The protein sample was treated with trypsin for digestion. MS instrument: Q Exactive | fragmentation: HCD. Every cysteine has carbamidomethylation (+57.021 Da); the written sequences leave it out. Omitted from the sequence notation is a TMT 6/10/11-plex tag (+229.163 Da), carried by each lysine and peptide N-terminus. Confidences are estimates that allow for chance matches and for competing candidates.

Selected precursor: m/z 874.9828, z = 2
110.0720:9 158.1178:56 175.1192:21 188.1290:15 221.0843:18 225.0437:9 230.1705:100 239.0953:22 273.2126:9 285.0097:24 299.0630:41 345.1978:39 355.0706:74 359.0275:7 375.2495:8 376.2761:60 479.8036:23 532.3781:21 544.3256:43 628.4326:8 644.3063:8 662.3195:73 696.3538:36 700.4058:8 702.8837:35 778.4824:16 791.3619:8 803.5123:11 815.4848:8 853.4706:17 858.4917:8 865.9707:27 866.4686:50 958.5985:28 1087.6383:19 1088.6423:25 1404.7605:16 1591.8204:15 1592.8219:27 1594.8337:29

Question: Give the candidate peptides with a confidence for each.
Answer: DTTDEGQQLRK (98%)

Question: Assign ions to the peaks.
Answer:
| m/z | ion |
|---|---|
| 230.1705 | cleaved tag |
| 662.3195 | b4 |
| 376.2761 | y1 |
| 866.4686 | precursor-NH3(2+) |
| 544.3256 | y7(2+) |
| 345.1978 | b1 |
| 702.8837 | y10(2+) |
| 958.5985 | y6 |
| 865.9707 | precursor-H2O(2+) |
| 1088.6423 | y7 M+1 |
| 479.8036 | y6(2+) |
| 532.3781 | y2 |
| 1087.6383 | y7 |
| 1404.7605 | y10 |
| 791.3619 | b5 |
| 644.3063 | b4-H2O |
| 628.4326 | y3-NH3 |